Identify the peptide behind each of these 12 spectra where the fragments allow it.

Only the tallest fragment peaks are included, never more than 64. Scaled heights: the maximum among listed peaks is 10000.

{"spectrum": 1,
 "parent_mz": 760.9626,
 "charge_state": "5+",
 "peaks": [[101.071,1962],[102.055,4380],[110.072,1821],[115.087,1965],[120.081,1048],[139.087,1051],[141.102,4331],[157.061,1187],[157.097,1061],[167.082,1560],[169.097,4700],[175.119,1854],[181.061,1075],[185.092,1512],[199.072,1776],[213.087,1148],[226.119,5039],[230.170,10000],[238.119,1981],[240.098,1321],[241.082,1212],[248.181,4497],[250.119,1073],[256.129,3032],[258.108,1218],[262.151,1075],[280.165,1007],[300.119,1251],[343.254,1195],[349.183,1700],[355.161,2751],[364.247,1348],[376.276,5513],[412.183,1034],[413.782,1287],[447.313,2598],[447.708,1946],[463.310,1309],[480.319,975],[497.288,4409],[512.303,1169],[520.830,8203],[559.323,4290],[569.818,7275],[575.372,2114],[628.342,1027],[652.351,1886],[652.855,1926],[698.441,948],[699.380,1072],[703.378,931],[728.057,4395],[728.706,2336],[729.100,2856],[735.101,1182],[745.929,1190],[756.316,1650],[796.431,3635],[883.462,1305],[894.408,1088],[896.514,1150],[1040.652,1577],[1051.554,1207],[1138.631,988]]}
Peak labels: none made
Leading candidate: no confident match

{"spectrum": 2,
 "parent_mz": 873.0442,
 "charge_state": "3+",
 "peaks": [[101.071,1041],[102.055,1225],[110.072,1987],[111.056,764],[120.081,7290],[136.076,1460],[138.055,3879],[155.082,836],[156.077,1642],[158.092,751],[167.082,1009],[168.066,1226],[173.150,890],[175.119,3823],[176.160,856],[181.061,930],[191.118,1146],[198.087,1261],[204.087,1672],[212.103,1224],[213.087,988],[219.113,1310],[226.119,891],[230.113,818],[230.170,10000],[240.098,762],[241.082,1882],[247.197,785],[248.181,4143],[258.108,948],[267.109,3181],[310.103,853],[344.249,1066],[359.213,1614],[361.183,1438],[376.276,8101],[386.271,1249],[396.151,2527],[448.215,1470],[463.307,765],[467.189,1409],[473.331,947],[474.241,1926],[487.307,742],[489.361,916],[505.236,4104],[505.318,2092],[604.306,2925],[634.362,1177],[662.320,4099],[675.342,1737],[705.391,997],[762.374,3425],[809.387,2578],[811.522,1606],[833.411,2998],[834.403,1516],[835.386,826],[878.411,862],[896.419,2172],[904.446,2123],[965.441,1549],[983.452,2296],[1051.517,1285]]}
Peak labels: none made
Leading candidate: none found

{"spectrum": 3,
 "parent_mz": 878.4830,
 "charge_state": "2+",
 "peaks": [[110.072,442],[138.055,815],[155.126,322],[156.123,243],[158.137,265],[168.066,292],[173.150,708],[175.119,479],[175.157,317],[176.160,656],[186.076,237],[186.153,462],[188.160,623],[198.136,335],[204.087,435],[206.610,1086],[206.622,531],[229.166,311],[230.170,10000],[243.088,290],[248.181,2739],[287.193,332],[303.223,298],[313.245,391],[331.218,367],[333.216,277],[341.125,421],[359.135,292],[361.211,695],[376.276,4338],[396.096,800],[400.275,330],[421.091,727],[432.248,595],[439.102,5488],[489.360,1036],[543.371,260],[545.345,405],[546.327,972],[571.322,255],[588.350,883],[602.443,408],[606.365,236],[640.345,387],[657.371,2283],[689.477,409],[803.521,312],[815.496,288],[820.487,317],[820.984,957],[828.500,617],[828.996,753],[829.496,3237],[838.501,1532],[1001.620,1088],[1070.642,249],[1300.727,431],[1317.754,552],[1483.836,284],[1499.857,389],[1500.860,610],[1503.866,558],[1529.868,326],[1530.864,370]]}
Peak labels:
| m/z | ion |
|---|---|
| 376.276 | y1 |
| 489.360 | y2 |
| 602.443 | y3 |
| 689.477 | y4 |
| 803.521 | y5 |
| 1001.620 | y7 |
| 361.211 | b1 |
| 432.248 | b2 |
| 588.350 | b3 |
| 1070.642 | y8-H3PO4 |
| 571.322 | b3-NH3 |
| 657.371 | b4-H3PO4 |
| 333.216 | a1 |
| 829.496 | p-H3PO4++ |
| 230.170 | cleaved tag |
Leading candidate: [TMT6plex]-MARS[Phospho]PTNSLLK[TMT6plex], 99%
Modified residues: a TMT 6/10/11-plex tag on the N-terminus, phosphorylation on S4 and a TMT 6/10/11-plex tag on K11; Calculated mass: 1754.9520 Da; Error: -0.3 ppm

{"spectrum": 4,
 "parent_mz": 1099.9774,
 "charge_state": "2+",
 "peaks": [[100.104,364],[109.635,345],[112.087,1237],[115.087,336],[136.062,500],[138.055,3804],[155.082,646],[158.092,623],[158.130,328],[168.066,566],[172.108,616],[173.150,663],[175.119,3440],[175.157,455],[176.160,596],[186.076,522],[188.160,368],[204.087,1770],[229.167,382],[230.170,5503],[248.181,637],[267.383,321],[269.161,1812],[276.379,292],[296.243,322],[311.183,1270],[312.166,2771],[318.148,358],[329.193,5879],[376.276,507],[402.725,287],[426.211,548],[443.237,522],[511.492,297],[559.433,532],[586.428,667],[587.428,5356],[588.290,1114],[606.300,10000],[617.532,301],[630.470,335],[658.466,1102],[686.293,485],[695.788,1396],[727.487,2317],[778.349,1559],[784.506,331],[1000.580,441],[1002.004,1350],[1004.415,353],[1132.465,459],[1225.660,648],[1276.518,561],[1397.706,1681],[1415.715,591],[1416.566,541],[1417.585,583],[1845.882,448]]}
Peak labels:
| m/z | ion |
|---|---|
| 175.119 | y1 |
| 329.193 | y3 |
| 443.237 | y4 |
| 606.300 | y5 |
| 778.349 | y7 |
| 587.428 | b1 |
| 658.466 | b2 |
| 158.092 | y1-NH3 |
| 311.183 | y3-H2O |
| 312.166 | y3-NH3 |
| 426.211 | y4-NH3 |
| 1004.415 | y9-NH3 |
| 1132.465 | y10-H2O |
| 1276.518 | y12-H3PO4 |
| 727.487 | b3-H3PO4 |
| 784.506 | b4-H3PO4 |
| 559.433 | a1 |
| 630.470 | a2 |
| 155.082 | int PG |
| 112.087 | immonium R-NH3 |
| 230.170 | cleaved tag |
Leading candidate: [TMT6plex]-K[TMT6plex]AS[Phospho]GS[Phospho]ENEGDYNPGR, 99%
Modified residues: a TMT 6/10/11-plex tag on the N-terminus, a TMT 6/10/11-plex tag on K1, phosphorylation on S3 and phosphorylation on S5; Calculated mass: 2197.9448 Da; Error: -2.1 ppm

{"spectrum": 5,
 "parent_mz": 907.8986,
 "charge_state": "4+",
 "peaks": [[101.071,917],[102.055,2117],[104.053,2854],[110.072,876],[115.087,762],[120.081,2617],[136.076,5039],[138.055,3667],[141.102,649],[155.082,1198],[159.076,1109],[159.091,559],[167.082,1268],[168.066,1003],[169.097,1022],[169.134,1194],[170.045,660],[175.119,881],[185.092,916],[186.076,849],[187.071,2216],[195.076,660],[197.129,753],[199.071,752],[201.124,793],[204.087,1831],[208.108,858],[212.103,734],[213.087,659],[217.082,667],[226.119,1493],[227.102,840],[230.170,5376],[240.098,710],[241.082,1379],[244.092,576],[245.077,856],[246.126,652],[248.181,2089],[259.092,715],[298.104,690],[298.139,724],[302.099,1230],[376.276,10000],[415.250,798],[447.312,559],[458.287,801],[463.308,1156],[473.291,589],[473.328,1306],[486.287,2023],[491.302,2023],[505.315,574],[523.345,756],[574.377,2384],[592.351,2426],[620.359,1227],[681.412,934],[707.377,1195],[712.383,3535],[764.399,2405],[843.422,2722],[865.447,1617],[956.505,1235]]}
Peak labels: none made
Leading candidate: no confident match

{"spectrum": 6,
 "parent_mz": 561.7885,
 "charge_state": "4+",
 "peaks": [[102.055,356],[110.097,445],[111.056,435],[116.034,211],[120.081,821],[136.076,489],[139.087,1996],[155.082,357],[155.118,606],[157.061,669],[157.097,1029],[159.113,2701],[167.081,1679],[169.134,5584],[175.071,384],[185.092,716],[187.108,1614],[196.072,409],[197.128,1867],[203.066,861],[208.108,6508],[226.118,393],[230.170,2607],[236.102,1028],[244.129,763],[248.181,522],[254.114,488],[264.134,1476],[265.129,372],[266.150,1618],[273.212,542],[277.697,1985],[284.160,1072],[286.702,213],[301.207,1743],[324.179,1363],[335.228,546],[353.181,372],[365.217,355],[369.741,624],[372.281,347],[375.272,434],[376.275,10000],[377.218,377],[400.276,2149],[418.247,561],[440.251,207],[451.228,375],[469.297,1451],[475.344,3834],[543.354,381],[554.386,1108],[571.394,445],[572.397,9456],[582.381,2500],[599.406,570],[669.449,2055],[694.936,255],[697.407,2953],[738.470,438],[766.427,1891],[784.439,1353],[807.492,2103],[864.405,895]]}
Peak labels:
| m/z | ion |
|---|---|
| 376.275 | y1 |
| 475.344 | y2 |
| 572.397 | y3 |
| 286.702 | y3++ |
| 669.449 | y4 |
| 335.228 | y4++ |
| 301.207 | b1 |
| 400.276 | b2 |
| 554.386 | y3-H2O |
| 738.470 | y5-H3PO4 |
| 369.741 | y5-H3PO4++ |
| 469.297 | b3-H3PO4 |
| 582.381 | b4-H3PO4 |
| 697.407 | b5-H3PO4 |
| 784.439 | b6-H3PO4 |
| 864.405 | b6-H2O |
| 273.212 | a1 |
| 372.281 | a2 |
| 157.097 | int VG |
| 159.113 | int VS-CO |
| 167.081 | int SP-H2O |
| 169.134 | int PV-CO |
| 175.071 | int DS-CO |
| 185.092 | int SP |
| 187.108 | int VS |
| 197.128 | int PV |
| 203.066 | int DS |
| 226.118 | int SVG-H2O |
| 244.129 | int SVG |
| 266.150 | int SPV-H2O |
| 284.160 | int SPV |
| 440.251 | int PVSVG |
| 230.170 | cleaved tag |
Leading candidate: [TMT6plex]-AVS[Phospho]LDSPVSVGSS[Phospho]PPVK[TMT6plex], 90%
Modified residues: a TMT 6/10/11-plex tag on the N-terminus, phosphorylation on S3, phosphorylation on S13 and a TMT 6/10/11-plex tag on K17; Calculated mass: 2243.1257 Da; Error: -0.4 ppm

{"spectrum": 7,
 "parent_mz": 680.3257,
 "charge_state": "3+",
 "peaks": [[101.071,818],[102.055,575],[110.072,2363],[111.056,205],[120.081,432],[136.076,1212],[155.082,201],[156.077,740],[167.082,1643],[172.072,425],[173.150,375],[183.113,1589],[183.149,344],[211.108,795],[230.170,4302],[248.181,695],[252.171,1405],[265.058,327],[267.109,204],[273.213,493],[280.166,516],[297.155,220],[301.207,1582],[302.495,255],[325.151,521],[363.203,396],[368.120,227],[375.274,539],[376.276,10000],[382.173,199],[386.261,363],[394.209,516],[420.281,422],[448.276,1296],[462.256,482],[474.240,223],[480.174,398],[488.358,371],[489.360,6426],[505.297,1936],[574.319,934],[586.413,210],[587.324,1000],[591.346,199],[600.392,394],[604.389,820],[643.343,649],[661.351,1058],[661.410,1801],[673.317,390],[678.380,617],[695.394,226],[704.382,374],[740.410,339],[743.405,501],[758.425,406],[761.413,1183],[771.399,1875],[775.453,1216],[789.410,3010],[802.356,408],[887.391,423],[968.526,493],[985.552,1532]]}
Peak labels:
| m/z | ion |
|---|---|
| 376.276 | y1 |
| 489.360 | y2 |
| 604.389 | y3 |
| 661.410 | y4 |
| 775.453 | y5 |
| 301.207 | b1 |
| 448.276 | b2 |
| 505.297 | b3 |
| 887.391 | b6 |
| 758.425 | y5-NH3 |
| 574.319 | b4-H3PO4 |
| 661.351 | b5-H3PO4 |
| 789.410 | b6-H3PO4 |
| 273.213 | a1 |
| 420.281 | a2 |
| 172.072 | int NG |
| 265.058 | int PS[Phospho] |
| 101.071 | immonium Q |
| 120.081 | immonium F |
| 230.170 | cleaved tag |
Leading candidate: [TMT6plex]-AFGS[Phospho]SQPS[Phospho]LNGDIK[TMT6plex], 55%; or [TMT6plex]-AFGSS[Phospho]QPS[Phospho]LNGDIK[TMT6plex], 40%

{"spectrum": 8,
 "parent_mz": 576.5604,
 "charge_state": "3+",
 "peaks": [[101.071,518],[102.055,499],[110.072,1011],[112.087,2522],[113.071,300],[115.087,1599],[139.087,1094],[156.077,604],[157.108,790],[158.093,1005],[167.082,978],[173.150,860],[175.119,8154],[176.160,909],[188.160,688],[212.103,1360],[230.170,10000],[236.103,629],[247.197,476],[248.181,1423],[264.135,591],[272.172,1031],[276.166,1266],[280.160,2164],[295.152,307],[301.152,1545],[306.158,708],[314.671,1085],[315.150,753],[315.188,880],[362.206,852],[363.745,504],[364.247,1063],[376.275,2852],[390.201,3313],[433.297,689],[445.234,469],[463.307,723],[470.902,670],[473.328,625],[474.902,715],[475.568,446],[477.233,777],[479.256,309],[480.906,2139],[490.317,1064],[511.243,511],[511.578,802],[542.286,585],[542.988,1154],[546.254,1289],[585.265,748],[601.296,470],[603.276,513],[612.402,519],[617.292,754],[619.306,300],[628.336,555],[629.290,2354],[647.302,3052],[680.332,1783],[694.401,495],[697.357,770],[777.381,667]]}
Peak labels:
| m/z | ion |
|---|---|
| 175.119 | y1 |
| 280.160 | y4++ |
| 390.201 | b1 |
| 477.233 | b2 |
| 157.108 | y1-H2O |
| 158.093 | y1-NH3 |
| 445.234 | y3-NH3 |
| 542.286 | y4-NH3 |
| 628.336 | y5-H3PO4 |
| 314.671 | y5-H3PO4++ |
| 546.254 | b3-H3PO4 |
| 647.302 | b4-H3PO4 |
| 362.206 | a1 |
| 112.087 | immonium R-NH3 |
| 230.170 | cleaved tag |
Leading candidate: [TMT6plex]-C[Carbamidomethyl]SS[Phospho]TPC[Carbamidomethyl]S[Phospho]PMRR, 65%; or [TMT6plex]-C[Carbamidomethyl]SST[Phospho]PC[Carbamidomethyl]S[Phospho]PMRR, 30%

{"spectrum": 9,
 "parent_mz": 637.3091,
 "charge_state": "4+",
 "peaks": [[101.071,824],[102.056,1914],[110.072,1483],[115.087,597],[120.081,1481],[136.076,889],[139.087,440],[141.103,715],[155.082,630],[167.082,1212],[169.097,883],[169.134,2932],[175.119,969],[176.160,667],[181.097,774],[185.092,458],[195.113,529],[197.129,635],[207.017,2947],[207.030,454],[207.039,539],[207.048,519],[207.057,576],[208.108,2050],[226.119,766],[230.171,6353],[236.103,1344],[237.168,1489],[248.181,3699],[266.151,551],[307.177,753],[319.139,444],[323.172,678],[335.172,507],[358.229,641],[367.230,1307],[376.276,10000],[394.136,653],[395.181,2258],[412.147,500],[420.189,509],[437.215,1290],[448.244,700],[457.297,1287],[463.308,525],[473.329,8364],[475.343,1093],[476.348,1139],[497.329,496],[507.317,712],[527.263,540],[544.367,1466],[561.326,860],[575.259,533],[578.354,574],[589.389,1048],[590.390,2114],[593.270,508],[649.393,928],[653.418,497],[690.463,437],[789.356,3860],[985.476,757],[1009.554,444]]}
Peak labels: none made
Leading candidate: no reliable match

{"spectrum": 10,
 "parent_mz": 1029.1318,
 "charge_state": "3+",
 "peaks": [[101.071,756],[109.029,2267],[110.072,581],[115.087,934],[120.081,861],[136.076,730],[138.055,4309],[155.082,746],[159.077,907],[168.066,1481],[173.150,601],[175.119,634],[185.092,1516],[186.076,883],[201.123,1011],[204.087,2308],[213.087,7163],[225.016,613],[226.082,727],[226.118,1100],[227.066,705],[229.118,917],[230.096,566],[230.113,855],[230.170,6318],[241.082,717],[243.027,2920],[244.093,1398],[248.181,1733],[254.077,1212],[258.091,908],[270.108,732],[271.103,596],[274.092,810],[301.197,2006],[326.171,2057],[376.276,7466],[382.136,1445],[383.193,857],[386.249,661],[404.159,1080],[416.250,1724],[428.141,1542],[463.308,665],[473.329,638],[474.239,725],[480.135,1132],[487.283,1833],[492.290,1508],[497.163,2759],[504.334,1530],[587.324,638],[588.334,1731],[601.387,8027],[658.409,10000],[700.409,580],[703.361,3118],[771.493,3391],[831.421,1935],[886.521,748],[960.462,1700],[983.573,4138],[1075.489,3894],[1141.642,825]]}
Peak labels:
| m/z | ion |
|---|---|
| 376.276 | y1 |
| 504.334 | y2 |
| 601.387 | y3 |
| 301.197 | y3++ |
| 658.409 | y4 |
| 771.493 | y5 |
| 386.249 | y5++ |
| 886.521 | y6 |
| 983.573 | y7 |
| 492.290 | y7++ |
| 1141.642 | y9 |
| 416.250 | b1 |
| 487.283 | b2 |
| 588.334 | b3 |
| 703.361 | b4 |
| 831.421 | b5 |
| 960.462 | b6 |
| 1075.489 | b7 |
| 155.082 | int GP |
| 159.077 | int GT |
| 185.092 | int PD-CO |
| 201.123 | int DL-CO |
| 213.087 | int PD |
| 226.118 | int PQ |
| 229.118 | int DL |
| 230.113 | int AGT |
| 244.093 | int DQ |
| 326.171 | int PDL |
| 383.193 | int PDLG |
| 101.071 | immonium Q |
| 230.170 | cleaved tag |
Leading candidate: [TMT6plex]-WATDQEDC[Carbamidomethyl]S[Phospho]DQDLAGTPDLGPQK[TMT6plex], 80%; or [TMT6plex]-WATDQEDC[Carbamidomethyl]SDQDLAGT[Phospho]PDLGPQK[TMT6plex], 15%

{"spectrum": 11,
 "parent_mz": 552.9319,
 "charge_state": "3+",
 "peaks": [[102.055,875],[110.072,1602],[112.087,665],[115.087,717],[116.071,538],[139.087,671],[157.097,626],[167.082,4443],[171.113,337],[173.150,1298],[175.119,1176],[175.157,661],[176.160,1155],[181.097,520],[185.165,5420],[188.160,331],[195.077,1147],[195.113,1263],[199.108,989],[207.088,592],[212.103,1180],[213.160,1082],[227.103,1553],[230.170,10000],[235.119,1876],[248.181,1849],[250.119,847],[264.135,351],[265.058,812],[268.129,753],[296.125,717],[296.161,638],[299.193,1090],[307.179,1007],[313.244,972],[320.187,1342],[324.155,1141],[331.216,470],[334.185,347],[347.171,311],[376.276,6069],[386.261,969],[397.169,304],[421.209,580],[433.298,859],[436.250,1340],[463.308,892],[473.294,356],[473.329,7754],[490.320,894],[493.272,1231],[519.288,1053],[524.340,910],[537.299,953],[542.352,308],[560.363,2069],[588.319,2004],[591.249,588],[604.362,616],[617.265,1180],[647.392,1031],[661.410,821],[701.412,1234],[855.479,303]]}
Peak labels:
| m/z | ion |
|---|---|
| 376.276 | y1 |
| 473.329 | y2 |
| 560.363 | y3 |
| 661.410 | y4 |
| 397.169 | b1 |
| 542.352 | y3-H2O |
| 436.250 | b2-H3PO4 |
| 537.299 | b3-H3PO4 |
| 617.265 | b3-H2O |
| 110.072 | immonium H |
| 230.170 | cleaved tag |
Leading candidate: [TMT6plex]-S[Phospho]HTPS[Phospho]PTSPK[TMT6plex], 65%; or [TMT6plex]-S[Phospho]HT[Phospho]PSPTSPK[TMT6plex], 25%; or [TMT6plex]-SHT[Phospho]PS[Phospho]PTSPK[TMT6plex], 5%

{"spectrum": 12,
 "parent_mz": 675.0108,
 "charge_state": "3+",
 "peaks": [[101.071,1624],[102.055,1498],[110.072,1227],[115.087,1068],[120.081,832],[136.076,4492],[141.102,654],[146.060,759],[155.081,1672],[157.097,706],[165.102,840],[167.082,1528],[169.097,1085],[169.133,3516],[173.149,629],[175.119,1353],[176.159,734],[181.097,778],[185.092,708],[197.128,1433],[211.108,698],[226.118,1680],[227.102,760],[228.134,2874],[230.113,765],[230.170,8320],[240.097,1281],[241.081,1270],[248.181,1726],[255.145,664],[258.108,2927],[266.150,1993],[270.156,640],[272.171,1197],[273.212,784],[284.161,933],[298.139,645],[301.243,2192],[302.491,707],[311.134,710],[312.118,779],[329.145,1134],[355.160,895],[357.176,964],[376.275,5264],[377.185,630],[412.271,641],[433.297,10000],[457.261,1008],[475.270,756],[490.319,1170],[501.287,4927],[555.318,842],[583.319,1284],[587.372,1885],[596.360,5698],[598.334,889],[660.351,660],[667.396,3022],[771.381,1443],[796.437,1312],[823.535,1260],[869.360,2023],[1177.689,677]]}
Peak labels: none made
Leading candidate: none found

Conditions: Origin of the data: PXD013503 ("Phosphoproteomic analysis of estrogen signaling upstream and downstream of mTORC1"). The sample derives from Homo sapiens. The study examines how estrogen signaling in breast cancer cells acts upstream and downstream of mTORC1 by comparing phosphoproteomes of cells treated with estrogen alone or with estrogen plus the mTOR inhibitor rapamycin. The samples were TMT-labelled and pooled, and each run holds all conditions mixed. MS/MS acquired on Q Exactive.